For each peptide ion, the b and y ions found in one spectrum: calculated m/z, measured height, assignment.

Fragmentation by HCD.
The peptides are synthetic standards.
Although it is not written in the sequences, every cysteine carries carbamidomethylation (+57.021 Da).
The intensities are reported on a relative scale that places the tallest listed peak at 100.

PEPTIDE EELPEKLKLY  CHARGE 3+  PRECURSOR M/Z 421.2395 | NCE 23
182.081	2	y1
397.245	2	y6^2
445.771	100	y7^2
502.313	14	y8^2
566.834	1	y9^2

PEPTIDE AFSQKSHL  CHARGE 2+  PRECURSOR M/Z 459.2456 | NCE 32
132.102	9	y1
219.113	36	b2
269.161	31	y2
306.145	6	b3
350.193	31	y6^2
356.193	32	y3
393.698	9	b7^2
423.727	32	y7^2
484.288	27	y4
612.346	13	y5
649.330	5	b6
699.378	100	y6
786.389	6	b7
846.447	5	y7

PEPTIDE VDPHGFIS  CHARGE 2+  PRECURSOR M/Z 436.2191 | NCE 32
106.050	100	y1
110.071	15	imm. H
215.103	43	b2
219.134	14	y2
253.622	1	b5^2
327.156	4	b6^2
449.214	8	b4
506.236	27	b5
560.283	20	y5
653.304	73	b6
657.336	40	y6
766.388	8	b7
772.362	5	y7

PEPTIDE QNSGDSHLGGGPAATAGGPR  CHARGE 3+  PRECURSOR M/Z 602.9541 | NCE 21
243.109	29	b2
279.653	14	y6^2
386.215	71	y4
399.217	57	y9^2
457.252	71	y5
541.291	14	y13^2
558.299	100	y6
629.337	57	y7
653.337	43	y15^2
700.374	14	y8
739.361	29	y17^2
782.877	100	y18^2
797.426	14	y9
839.898	14	y19^2
968.491	14	y12

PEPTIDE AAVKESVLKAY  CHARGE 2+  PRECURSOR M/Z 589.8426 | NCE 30
143.081	15	b2
182.081	23	y1
242.150	15	b3
253.118	40	y2
343.198	2	b7^2
370.245	5	b4
381.213	40	y3
463.787	11	b9^2
469.271	28	y8^2
494.297	11	y4
499.306	100	b10^2
518.805	21	y9^2
554.324	7	y10^2
586.320	9	b6
593.366	3	y5
680.398	16	y6
685.388	35	b7
798.472	73	b8
809.440	28	y7
926.567	17	b9
937.535	22	y8
997.604	3	b10
1036.604	5	y9

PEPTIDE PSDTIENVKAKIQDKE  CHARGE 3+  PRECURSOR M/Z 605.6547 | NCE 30
148.060	60	y1
185.092	17	b2
276.155	19	y2
300.119	13	b3
391.182	6	y3
401.167	8	b4
480.280	8	y8^2
586.835	10	y10^2
632.325	8	y5
643.293	3	b6
651.357	10	y11^2
707.899	10	y12^2
757.336	10	b7
758.422	19	y13^2
760.420	10	y6
770.404	10	b14^2
815.936	43	y14^2
831.457	16	y7
834.452	5	b15^2
856.405	6	b8
859.452	100	y15^2
959.552	13	y8
1172.663	5	y10
1301.706	6	y11

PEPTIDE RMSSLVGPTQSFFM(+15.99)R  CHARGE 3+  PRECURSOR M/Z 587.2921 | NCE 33
175.119	13	y1
308.649	2	y4^2
322.154	5	y2
337.686	3	b6^2
375.181	2	b3
462.213	17	b4
469.223	21	y3
515.245	11	y8^2
543.755	1	y9^2
575.297	91	b5
616.291	19	y4
674.365	86	b6
731.387	100	b7
831.382	25	y6
929.487	7	b9
932.429	15	y7
1029.482	5	y8
1086.504	7	y9

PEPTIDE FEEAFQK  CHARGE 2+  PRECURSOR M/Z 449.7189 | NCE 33
147.113	36	y1
275.171	58	y2
277.118	73	b2
406.161	15	b3
422.240	58	y3
477.198	15	b4
493.277	57	y4
622.320	100	y5
751.362	60	y6

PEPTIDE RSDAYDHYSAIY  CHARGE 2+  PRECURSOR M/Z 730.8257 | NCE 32
182.081	3	y1
295.165	5	y2
359.167	8	b3
423.180	88	b7^2
430.204	2	b4
504.712	44	b8^2
548.228	100	b9^2
551.746	1	y9^2
583.747	62	b10^2
593.268	5	b5
640.289	7	b11^2
708.295	58	b6
845.354	30	b7
1008.417	3	b8
1095.449	1	b9
1166.486	4	b10

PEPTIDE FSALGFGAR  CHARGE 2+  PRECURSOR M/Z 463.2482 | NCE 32
175.119	9	y1
235.108	20	b2
303.178	9	y3
306.145	9	b3
310.679	2	y6^2
450.246	14	y4
507.267	100	y5
620.352	45	y6
691.389	69	y7
778.421	47	y8

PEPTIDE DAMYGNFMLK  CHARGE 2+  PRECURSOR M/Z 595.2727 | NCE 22
147.113	11	y1
187.071	29	b2
260.197	10	y2
318.112	43	b3
391.237	2	y3
436.720	4	y7^2
481.175	9	b4
502.241	49	y8^2
538.306	4	y4
652.349	3	y5
709.370	72	y6
872.433	100	y7
1003.474	27	y8
1043.432	4	b9